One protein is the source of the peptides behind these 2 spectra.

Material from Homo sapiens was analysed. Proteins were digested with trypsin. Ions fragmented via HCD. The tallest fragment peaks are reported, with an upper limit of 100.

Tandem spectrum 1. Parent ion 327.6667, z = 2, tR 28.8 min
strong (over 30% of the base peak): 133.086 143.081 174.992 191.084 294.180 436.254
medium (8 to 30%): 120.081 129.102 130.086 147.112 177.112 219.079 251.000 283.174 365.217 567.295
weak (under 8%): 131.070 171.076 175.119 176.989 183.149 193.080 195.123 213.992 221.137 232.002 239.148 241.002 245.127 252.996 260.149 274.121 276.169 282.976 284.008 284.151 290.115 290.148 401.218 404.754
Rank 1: SMAAFK
Confidence: 98%
Other candidates: none found
Assigned peaks:
m/z 143.081: int(AA)
m/z 436.254: y4
m/z 191.084: a2
m/z 294.180: y2
m/z 147.112: y1
m/z 120.081: immonium F
m/z 365.217: y3
m/z 219.079: b2
m/z 129.102: y1-H2O
m/z 567.295: y5
m/z 130.086: y1-NH3
m/z 276.169: y2-H2O
m/z 274.121: int(MAA)
m/z 290.148: int(AAF)
m/z 290.115: b3
m/z 284.151: y5 2+

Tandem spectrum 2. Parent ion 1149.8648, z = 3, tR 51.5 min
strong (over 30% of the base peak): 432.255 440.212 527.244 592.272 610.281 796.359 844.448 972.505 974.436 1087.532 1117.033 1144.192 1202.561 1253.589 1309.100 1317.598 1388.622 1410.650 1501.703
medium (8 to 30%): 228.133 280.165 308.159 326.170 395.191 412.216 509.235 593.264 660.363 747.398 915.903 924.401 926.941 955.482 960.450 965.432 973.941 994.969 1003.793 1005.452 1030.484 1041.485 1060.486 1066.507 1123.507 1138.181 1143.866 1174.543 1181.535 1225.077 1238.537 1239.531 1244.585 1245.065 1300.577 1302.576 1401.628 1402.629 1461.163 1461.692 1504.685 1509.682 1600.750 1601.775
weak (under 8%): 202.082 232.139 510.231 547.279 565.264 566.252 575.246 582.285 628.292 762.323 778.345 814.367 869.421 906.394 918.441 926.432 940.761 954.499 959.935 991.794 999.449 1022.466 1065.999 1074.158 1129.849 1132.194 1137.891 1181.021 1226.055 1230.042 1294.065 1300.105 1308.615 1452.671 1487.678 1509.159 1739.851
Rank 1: [Gln->pyro-Glu]-QTLNSTWQGTDLMHNHVLADDDQPSLDSLGR
Confidence: 99%
Other candidates: none found
Assigned peaks:
m/z 844.448: y8
m/z 1253.589: y23 2+
m/z 440.212: b4
m/z 1309.100: y24-NH3 2+
m/z 1317.598: y12
m/z 1144.192: prec-NH3 3+
m/z 1501.703: y14
m/z 610.281: b6-H2O
m/z 796.359: b7-H2O
m/z 432.255: y4
m/z 527.244: b5
m/z 1410.650: y25 2+
m/z 972.505: y9
m/z 1388.622: y13
m/z 1087.532: y10
m/z 974.436: b17 2+ isotope
m/z 1202.561: y11
m/z 1117.033: y20 2+
m/z 1030.484: b18 2+
m/z 509.235: b5-H2O
m/z 924.401: b16 2+
m/z 228.133: int(LN)
m/z 1245.065: y23-NH3 2+
m/z 973.941: b17 2+
m/z 994.969: y18 2+
m/z 1060.486: y19 2+
m/z 1302.576: b23 2+
m/z 1143.866: prec-H2O 3+
m/z 412.216: a4
m/z 1225.077: y22 2+
m/z 955.482: y9-NH3
m/z 1461.163: y26 2+
m/z 1174.543: y21 2+
m/z 1504.685: y27 2+
m/z 1238.537: b22 2+
m/z 593.264: y11-NH3 2+
m/z 326.170: b3
m/z 1244.585: y23-H2O 2+
m/z 926.941: y17 2+ isotope
m/z 308.159: b3-H2O
m/z 915.903: b16-NH3 2+
m/z 1123.507: b20 2+
m/z 1401.628: y25-H2O 2+
m/z 965.432: b17-NH3 2+
m/z 747.398: y7
m/z 660.363: y6
m/z 628.292: b6
m/z 232.139: y2
m/z 1452.671: y26-NH3 2+
m/z 869.421: y16 2+
m/z 999.449: b9
m/z 926.432: y17 2+
m/z 814.367: b7
m/z 1065.999: b19 2+
m/z 1294.065: b23-NH3 2+
m/z 202.082: int(NS)
m/z 954.499: y9-H2O
m/z 1308.615: y24-H2O 2+
m/z 1181.021: b21 2+
m/z 547.279: y5

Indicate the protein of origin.
Rho guanine nucleotide exchange factor 7 (ARHGEF7, Q14155).

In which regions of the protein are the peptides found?
SMAAFK (437-442), QTLNSTWQGTDLMHNHVLADDDQPSLDSLGR (728-758).

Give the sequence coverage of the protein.
Coverage by residue: 37 of 803 (5%).